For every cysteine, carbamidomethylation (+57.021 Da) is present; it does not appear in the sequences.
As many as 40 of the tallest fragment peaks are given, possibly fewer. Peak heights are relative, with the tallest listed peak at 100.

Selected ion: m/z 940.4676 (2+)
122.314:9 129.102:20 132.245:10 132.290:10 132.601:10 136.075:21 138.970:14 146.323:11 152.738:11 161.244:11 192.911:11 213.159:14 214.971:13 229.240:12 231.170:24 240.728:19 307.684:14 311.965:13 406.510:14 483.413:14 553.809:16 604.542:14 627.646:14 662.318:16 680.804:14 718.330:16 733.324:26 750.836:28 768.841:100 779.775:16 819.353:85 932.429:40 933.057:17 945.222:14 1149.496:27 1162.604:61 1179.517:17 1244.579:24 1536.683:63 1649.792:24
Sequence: ASTQDSKPPGTSSYEIVI, tentative
Fragment ions:
- 136.075: Y immonium
- 213.159: y2-18
- 231.170: y2
- 718.330: b7
- 768.841: b15^2+
- 1162.604: y11
- 1244.579: b13
- 1536.683: b15
- 1649.792: b16

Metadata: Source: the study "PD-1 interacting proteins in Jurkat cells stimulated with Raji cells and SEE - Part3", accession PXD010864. The sample originates from Homo sapiens. Affinity purification-mass spectrometry of Twin-Strep-tagged PD-1 expressed in Jurkat T cells to define the PD-1 interactome after contact with Raji B cells, with or without PD-L1 and the superantigen SEE. Cells were lysed before or 2 and 5 min after contact, with untagged PD-1 Jurkat cells as specificity controls, in three biological replicates. The runs here are peak lists from data-dependent runs used for spectral library building. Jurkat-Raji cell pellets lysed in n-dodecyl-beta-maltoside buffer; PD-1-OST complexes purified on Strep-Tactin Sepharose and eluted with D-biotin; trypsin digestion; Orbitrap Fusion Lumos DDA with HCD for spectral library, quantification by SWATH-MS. Conditions of this sample: strain: Jurkat T cells with Raji B cells; material: cell lysate; extract: Strep-Tactin affinity purification of PD-1 complexes. Protease used: trypsin. Instrument used: Orbitrap Fusion Lumos. Peaks come from MaxQuant's processed lists, in which most multiply charged fragments are given as 1+.